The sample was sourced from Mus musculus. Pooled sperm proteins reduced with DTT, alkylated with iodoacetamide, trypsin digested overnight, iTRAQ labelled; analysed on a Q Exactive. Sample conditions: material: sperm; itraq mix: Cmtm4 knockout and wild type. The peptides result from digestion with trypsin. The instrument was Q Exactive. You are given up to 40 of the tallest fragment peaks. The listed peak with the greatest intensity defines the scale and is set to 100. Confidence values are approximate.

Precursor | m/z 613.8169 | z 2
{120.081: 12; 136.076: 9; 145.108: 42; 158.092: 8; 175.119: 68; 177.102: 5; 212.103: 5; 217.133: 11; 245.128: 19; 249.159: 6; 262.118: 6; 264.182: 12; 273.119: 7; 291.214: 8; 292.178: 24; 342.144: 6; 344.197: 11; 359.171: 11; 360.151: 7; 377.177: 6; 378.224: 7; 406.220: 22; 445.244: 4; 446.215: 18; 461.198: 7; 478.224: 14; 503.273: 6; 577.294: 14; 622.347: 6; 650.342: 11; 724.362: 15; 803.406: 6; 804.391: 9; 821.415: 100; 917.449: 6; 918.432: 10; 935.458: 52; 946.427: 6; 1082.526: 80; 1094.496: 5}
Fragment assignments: y1 +R at 175.119, y3 +SD at 377.177, y4 +T at 478.224, y5 +V at 577.294, y6 +F at 724.362, y7 +P at 821.415, y8 +N at 935.458, b1 +[iTRAQ4plex]-F at 292.178, b2 +N at 406.220, b3 +P at 503.273, b4 +F at 650.342, y1-NH3 at 158.092, y2-NH3 at 273.119, y3-H2O at 359.171, y3-NH3 at 360.151, y4-NH3 at 461.198, y7-H2O at 803.406, y7-NH3 at 804.391, y8-H2O at 917.449, y8-NH3 at 918.432, a1 at 264.182, a2 at 378.224, a4 at 622.347, int. NP at 212.103, int. PF-CO at 217.133, int. PF at 245.128, int. PFV at 344.197, int. PFVT at 445.244, F immonium at 120.081, intact tag at 145.108
ID: [iTRAQ4plex]-FNPFVTSDR, 99%
Molecular formula: C53[13C]3H83N14[15N]O16
Theoretical neutral mass: 1225.6213 Da
Precursor mass error: -1.7 ppm
Intensity explained: 78%
Bonds covered: 7 of 8